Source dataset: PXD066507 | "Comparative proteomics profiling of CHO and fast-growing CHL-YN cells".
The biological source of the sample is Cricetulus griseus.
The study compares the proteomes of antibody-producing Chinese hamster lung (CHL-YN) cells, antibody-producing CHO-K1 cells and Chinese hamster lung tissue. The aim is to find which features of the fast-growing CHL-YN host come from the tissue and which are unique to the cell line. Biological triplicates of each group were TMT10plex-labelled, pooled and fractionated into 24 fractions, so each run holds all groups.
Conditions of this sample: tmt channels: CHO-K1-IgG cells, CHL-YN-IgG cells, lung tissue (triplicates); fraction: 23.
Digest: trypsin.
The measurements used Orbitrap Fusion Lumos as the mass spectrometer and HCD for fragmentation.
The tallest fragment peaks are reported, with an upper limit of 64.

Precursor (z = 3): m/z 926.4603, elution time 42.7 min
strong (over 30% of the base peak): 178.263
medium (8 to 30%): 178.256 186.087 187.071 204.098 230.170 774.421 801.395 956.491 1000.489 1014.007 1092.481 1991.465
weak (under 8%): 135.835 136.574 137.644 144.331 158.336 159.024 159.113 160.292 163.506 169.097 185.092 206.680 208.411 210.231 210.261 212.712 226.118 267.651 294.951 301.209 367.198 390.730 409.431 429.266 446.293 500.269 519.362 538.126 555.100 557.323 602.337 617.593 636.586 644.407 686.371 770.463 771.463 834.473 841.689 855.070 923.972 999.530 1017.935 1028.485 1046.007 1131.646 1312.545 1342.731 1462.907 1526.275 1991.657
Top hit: [TMT6plex]-AQQEDM[Oxidation]GSPQTAK[TMT6plex]EDPSLSVQG
Estimated confidence: 0.90
Runners-up: none
Mods: a TMT 6/10/11-plex tag on the N-terminus, oxidation on M6 and a TMT 6/10/11-plex tag on K13
Formula: C109[13C]8H191N29[15N]2O44S
Calculated monoisotopic mass: 2776.3591 Da
Precursor mass error: -0.0 ppm
Intensity explained: 26%
Stretches of unproven order: M6-S8, P9-K13, E14-D15, P16-V20, Q21-G22
Peak identities: {"y2-H2O+": 186.087, "y2-NH3+": 187.071, "y2+": 204.098, "cleaved tag": 230.170, "b1+": 301.209, "b2+": 429.266, "b3+": 557.323, "b4+": 686.371, "b5+": 801.395, "b13++": 923.972, "b8-CH4SO+": 1028.485, "b15++": 1046.007, "b8+": 1092.481}